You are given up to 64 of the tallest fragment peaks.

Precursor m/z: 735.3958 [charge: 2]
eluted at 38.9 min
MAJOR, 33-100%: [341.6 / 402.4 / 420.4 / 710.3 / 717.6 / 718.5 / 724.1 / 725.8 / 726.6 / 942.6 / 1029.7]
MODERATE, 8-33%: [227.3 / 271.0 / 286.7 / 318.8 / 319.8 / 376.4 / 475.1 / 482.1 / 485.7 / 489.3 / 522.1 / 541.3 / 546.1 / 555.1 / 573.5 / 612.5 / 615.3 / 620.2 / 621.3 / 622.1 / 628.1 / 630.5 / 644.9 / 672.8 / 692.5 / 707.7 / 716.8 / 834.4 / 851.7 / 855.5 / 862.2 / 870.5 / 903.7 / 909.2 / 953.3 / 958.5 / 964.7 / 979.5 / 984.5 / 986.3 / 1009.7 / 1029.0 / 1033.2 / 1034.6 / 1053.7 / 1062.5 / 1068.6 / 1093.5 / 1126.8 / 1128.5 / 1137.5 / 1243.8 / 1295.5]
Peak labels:
402.4: y4
855.5: y8
942.6: y9
1029.7: y10
1243.8: y12
227.3: b2
1068.6: b10
726.6: p-H2O^2
First choice: ILDVSSLPQDPTGK 0.99
Elemental formula: C64H108N16O23
Precursor mass error: -0.2 ppm
Bonds covered: 5 of 13
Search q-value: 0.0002
Residues whose order the peaks leave open: D3-V4, L7-D10, P11-K14

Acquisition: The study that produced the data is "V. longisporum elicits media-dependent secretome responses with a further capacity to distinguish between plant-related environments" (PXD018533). Source species: Verticillium longisporum. The sample: strain: Vl43; material: culture supernatant (exoproteome); medium: simulated xylem medium; time: 4 days in test medium after 4 days pre-culture. Digested with trypsin. Mass spectrometer: LTQ Orbitrap Velos. Fragmentation method: CID. Fragment tolerance: 0.5 m/z.